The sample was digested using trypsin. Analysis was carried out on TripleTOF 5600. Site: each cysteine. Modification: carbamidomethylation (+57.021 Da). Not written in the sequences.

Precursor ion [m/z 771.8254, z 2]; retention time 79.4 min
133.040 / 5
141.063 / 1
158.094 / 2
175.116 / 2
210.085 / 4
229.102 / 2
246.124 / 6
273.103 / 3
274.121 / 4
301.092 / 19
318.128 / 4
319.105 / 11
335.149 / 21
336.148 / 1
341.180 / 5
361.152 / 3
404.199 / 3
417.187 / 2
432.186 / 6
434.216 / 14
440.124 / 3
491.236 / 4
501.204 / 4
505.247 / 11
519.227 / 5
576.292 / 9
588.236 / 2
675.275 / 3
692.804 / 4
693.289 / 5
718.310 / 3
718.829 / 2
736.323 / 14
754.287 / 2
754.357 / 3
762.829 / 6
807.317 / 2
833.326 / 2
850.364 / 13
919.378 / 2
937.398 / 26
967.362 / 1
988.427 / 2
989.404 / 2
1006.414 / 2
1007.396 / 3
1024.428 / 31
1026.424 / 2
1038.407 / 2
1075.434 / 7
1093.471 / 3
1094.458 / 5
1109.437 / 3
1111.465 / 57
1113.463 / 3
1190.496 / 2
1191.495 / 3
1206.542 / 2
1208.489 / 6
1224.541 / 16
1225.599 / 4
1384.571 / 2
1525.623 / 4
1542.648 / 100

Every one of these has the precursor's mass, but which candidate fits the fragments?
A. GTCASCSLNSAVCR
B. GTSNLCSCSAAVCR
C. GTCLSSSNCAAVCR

Option C. Looking at matched b and y ions, we get 11 for A, 11 for B and 22 for C.

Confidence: 0.99
Peak labels: p at 1542.648 | y10 at 1111.465 | y9 at 1024.428 | y8 at 937.398 | y2 at 335.149 | b3-H2O at 301.092 | y11 at 1224.541 | y3 at 434.216 | y6 at 736.323 | y7 at 850.364 | y4 at 505.247 | b3 at 319.105 | y5 at 576.292 | b12 at 1208.489 | p-H2O++ at 762.829 | b4 at 432.186 | b5 at 519.227 | b7 at 693.289 | y2-NH3 at 318.128 | y12++ at 692.804 | b5-H2O at 501.204 | CL internal at 274.121 | b12-NH3 at 1191.495 | b7-H2O at 675.275 | CLS internal at 361.152 | y10-H2O at 1093.471 | b11 at 1109.437 | y9-NH3 at 1007.396 | y3-NH3 at 417.187 | y12 at 1384.571 | y1-NH3 at 158.094 | y8-H2O at 919.378 | b10 at 1038.407 | b12-H2O at 1190.496 | y1 at 175.116 | b6-H2O at 588.236 | b8 at 807.317 | y7-NH3 at 833.326 | y9-H2O at 1006.414 | y11-H2O at 1206.542 | b9 at 967.362 | b2-H2O at 141.063